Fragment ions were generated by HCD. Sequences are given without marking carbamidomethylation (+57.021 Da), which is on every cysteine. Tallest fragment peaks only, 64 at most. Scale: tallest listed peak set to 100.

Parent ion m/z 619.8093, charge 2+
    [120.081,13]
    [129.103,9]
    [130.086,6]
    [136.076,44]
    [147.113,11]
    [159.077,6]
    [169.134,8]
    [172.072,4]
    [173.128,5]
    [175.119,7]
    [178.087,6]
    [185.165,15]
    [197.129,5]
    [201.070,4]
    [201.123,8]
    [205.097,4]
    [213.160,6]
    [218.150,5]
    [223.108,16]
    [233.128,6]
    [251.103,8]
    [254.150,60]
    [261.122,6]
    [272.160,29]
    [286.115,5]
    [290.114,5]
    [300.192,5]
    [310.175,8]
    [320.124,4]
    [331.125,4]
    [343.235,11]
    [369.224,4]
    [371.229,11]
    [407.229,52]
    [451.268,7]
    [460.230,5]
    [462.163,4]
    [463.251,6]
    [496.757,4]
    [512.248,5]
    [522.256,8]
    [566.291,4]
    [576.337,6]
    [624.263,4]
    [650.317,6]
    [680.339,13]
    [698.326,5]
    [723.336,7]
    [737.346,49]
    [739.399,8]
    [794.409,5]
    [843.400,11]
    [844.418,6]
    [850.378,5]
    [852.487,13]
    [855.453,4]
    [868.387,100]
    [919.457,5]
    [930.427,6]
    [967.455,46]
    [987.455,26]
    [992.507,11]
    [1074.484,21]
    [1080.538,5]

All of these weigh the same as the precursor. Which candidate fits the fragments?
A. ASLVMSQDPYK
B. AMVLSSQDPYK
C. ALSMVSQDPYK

A (ASLVMSQDPYK). How many b and y ions match? 12 for A, 6 for B and 8 for C.

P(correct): 99%
Ions assigned: 147.113 is y1, 310.175 is y2, 407.229 is y3, 522.256 is y4, 650.317 is y5, 737.346 is y6, 868.387 is y7, 967.455 is y8, 1080.538 is y9, 159.077 is b2, 272.160 is b3, 371.229 is b4, 129.103 is y1-18, 130.086 is y1-17, 850.378 is y7-18, 254.150 is b3-18, 1074.484 is b10-18, 343.235 is a4, 173.128 is int. SL-28, 185.165 is int. LV-28, 201.123 is int. SL, 213.160 is int. LV, 233.128 is int. PY-28, 261.122 is int. PY, 300.192 is int. SLV, 331.125 is int. SQD, 462.163 is int. MSQD, 136.076 is imm. Y